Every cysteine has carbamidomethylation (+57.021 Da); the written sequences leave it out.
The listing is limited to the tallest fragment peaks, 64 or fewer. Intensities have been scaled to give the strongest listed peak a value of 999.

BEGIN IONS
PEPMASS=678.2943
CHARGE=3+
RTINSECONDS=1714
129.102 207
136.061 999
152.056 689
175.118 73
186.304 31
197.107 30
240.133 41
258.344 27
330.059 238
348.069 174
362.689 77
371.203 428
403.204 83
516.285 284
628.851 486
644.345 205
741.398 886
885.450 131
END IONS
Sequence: DDKEEEEDGTGSPQLNNR, good, 90%
Modifications: none; Bond coverage: 6 of 17; Protein match: Beta-arrestin-1 (ARRB1, P49407)
Explained peaks: 175.118 (y1), 403.204 (y3), 516.285 (y4), 644.345 (y5), 741.398 (y6), 371.203 (y6^2+), 885.450 (y8), 362.689 (y6-NH3^2+)

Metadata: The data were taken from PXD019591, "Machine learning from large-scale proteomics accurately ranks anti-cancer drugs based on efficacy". The origin of the sample is Homo sapiens. Sample details: material: cancer cell line. Proteins were subjected to digestion with trypsin. Source instrument: Q Exactive Plus.